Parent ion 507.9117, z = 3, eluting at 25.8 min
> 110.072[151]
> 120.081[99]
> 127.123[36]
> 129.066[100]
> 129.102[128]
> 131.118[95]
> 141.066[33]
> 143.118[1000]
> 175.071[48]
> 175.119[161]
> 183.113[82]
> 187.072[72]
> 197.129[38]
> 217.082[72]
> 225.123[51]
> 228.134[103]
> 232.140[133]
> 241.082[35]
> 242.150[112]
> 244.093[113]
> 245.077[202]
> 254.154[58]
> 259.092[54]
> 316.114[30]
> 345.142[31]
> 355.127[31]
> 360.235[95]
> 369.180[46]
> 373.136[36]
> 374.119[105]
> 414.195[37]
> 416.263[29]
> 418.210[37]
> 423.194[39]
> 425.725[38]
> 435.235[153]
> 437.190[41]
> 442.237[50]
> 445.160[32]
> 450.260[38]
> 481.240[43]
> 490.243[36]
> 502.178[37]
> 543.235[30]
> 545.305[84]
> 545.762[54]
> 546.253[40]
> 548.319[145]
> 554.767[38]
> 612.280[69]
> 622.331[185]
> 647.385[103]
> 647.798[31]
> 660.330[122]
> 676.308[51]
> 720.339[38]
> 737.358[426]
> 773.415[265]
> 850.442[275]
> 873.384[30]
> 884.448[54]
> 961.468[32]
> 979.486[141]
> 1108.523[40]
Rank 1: [Carbamidomethyl]-IGADEEIDDFKGR
How sure: fairly confident
Other possibilities: none in contention
Precursor error: +1.7 ppm; Explained intensity: 66%; Backbone bonds with an ion: 12 of 12; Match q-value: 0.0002; From protein: Peptidyl-prolyl cis-trans isomerase-like 4 (PPIL4, Q8WUA2); Location: 191-203; Taxon: Homo sapiens; Precursor neutral mass: 1520.713 Da; Stretches of unproven order: none
Assigned peaks: 143.118 [a1] | 737.358 [y6] | 850.442 [y7] | 245.077 [internal DE] | 622.331 [y5] | 175.119 [y1] | 979.486 [y8] | 232.140 [y2] | 244.093 [internal GAD] | 374.119 [internal DEE] | 228.134 [b2] | 129.066 [internal GA] | 120.081 [immonium F] | 360.235 [y3] | 217.082 [internal DE-28] | 187.072 [internal AD] | 612.280 [y10^2] | 254.154 [y4^2] | 259.092 [internal EE] | 545.762 [y9-18^2] | 676.308 [y12^2] | 369.180 [y6^2] | 481.240 [y8-18^2] | 1108.523 [y9] | 546.253 [y9-17^2] | 425.725 [y7^2] | 554.767 [y9^2] | 414.195 [b4] | 490.243 [y8^2] | 373.136 [internal GADE] | 241.082 [internal EE-18] | 961.468 [y8-18] | 445.160 [internal ADEE] | 647.798 [y11^2] | 543.235 [b5] | 316.114 [internal ADE]

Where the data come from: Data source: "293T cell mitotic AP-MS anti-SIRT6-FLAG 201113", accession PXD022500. Taxon: Homo sapiens. The sample: strain: HEK293T; material: cells; treatment: paclitaxel (mitotic arrest); time: mitosis; medium: DMEM with 10% fetal bovine serum; extract: anti-FLAG immunoprecipitation, in-gel digest. Digestion enzyme: trypsin. These are HCD spectra acquired on Q Exactive HF.